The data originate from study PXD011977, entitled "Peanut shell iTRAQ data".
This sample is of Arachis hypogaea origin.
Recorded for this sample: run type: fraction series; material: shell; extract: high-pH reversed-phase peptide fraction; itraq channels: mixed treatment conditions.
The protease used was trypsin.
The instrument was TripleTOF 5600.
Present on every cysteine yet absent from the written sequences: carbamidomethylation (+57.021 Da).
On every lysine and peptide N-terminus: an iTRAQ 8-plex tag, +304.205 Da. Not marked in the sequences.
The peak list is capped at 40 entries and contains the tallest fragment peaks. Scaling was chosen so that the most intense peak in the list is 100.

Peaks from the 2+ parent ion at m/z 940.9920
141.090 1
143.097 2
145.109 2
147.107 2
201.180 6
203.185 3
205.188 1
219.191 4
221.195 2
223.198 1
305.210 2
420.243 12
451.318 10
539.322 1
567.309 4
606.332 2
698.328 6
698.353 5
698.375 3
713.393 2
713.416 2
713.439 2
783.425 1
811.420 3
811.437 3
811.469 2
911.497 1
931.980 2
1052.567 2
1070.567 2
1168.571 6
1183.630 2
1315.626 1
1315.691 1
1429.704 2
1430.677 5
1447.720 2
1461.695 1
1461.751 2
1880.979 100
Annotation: 1880.98 -> parent, 420.24 -> b1, 451.32 -> y1, 1168.57 -> b8, 698.35 -> b3, 1430.68 -> b10, 567.31 -> b2, 811.44 -> b4, 811.42 -> y4-NH3, 931.98 -> parent-H2O++, 1070.57 -> y7, 713.42 -> y3, 1183.63 -> y8, 1461.75 -> y10, 1315.63 -> b9, 539.32 -> a2
Possible identities: {"DFMIQGGDFDK": "very strong, 99%"}
Modifications: only the fixed ones; Explained intensity: 74%; Backbone bonds with an ion: 7 of 10; Observed mass: 1879.969 Da